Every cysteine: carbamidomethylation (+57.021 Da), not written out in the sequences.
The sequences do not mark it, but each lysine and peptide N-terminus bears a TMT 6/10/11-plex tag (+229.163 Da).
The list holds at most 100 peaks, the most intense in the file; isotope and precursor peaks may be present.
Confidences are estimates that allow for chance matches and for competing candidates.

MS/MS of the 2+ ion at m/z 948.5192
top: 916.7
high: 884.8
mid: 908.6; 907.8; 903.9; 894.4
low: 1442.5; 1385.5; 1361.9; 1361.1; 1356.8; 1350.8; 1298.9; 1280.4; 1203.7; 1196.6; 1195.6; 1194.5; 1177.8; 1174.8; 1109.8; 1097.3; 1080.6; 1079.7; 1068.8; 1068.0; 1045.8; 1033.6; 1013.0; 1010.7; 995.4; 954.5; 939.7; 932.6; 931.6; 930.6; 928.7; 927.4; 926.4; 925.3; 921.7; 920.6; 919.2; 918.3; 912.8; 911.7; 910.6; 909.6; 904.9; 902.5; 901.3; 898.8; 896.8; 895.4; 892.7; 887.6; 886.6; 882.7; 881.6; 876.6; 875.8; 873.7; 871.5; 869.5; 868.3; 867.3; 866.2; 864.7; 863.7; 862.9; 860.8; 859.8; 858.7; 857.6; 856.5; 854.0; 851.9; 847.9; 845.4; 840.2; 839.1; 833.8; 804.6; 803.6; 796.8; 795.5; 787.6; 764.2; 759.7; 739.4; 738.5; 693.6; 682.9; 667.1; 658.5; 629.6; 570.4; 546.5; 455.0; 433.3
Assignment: SGGNLEVM[+15.9949]GLM[+15.9949]LGK
Posterior probability: 0.90
Modified residues: oxidation on M8 and oxidation on M11
Theoretical neutral mass: 1895.0262 Da
Precursor error: -1.2 ppm
Bonds covered: 3 of 13
Source protein: COP9 signalosome complex subunit 5 (Cops5, O35864)
Residues: 71-84
Precursor neutral mass: 1895.024 Da
Order not shown by the fragments: S1-E6, G9-K14
Explained peaks:
863.7  y6
787.6  b6
886.6  b7
887.6  b7 isotope
864.7  y6 isotope

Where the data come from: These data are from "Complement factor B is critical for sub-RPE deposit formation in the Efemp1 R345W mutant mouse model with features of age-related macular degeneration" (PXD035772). Organism of origin: Mus musculus. Proteins were digested with trypsin. Data were collected with CID fragmentation on Orbitrap Fusion Lumos. The fragment scans are low resolution (about ±0.5 m/z).